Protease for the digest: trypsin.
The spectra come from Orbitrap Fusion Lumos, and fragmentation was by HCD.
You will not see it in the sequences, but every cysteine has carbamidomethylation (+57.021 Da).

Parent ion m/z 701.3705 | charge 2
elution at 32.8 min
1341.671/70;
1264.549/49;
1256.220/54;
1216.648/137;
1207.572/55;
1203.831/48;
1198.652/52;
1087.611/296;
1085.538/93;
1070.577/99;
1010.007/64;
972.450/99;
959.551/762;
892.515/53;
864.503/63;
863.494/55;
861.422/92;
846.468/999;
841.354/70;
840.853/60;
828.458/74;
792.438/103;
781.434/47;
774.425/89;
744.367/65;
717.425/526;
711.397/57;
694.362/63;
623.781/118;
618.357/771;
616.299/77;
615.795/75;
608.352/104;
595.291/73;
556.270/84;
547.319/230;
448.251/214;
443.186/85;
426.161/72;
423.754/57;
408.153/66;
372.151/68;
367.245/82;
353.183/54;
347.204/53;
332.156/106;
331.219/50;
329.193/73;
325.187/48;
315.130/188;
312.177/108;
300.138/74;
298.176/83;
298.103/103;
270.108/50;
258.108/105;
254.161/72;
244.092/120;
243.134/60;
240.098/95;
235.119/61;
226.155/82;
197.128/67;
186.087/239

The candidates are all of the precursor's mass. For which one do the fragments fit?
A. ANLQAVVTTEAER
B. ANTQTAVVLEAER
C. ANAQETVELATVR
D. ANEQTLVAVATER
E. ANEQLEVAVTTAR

Result: E, ANEQLEVAVTTAR. Matched b and y ions by option: 2 for A, 2 for B, 2 for C, 6 for D and 13 for E.

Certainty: 99%
Interpreted peaks:
347.20 y3
448.25 y4
547.32 y5
618.36 y6
717.43 y7
846.47 y8
959.55 y9
1087.61 y10
1216.65 y11
186.09 b2
315.13 b3
443.19 b4
556.27 b5
329.19 y3-H2O
828.46 y8-H2O
1070.58 y10-NH3
1198.65 y11-H2O
298.10 b3-NH3
426.16 b4-NH3
240.10 internal EQ-H2O
243.13 internal LE
244.09 internal NE
258.11 internal EQ
372.15 internal NEQ